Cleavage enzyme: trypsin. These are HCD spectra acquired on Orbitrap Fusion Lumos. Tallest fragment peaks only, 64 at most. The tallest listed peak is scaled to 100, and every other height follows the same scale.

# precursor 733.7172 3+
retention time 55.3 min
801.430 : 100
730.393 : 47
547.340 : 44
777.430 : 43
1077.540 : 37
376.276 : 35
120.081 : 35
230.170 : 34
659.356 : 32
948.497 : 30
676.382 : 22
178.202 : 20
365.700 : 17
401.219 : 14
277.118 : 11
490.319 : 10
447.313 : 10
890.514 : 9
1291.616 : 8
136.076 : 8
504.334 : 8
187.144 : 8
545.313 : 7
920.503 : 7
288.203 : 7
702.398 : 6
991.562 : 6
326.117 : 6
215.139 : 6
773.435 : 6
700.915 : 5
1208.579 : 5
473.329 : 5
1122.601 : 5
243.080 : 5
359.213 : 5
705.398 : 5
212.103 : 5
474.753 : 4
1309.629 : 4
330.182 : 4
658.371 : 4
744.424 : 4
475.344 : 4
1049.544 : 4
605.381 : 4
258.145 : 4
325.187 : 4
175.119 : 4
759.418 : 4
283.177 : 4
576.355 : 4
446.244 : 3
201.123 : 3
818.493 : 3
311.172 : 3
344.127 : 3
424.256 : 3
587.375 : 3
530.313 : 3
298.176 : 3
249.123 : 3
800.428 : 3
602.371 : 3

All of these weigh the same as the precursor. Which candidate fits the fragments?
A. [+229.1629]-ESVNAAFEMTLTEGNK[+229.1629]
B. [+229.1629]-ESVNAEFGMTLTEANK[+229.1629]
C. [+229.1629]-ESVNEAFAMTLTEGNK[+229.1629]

Candidate A. Count the b and y ions that match: 18 for A, 7 for B and 15 for C.

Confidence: 0.99
Peaks accounted for:
imm. F: 120.081
int(TL-CO): 187.144
int(TL): 215.139
tag ion: 230.170
int(FE-CO): 249.123
int(FE): 277.118
y(4)-NH3++: 330.182
b(1): 359.213
y(1): 376.276
b(2): 446.244
y(2): 490.319
y(3)-NH3: 530.313
b(3): 545.313
y(3): 547.340
y(4)-H2O: 658.371
b(4): 659.356
y(4): 676.382
a(5): 702.398
b(5): 730.393
y(5)-H2O: 759.418
a(6): 773.435
y(5): 777.430
b(6): 801.430
y(6): 890.514
a(7): 920.503
b(7): 948.497
y(7): 991.562
a(8): 1049.544
b(8): 1077.540
y(8): 1122.601
b(9): 1208.579
b(10)-H2O: 1291.616
b(10): 1309.629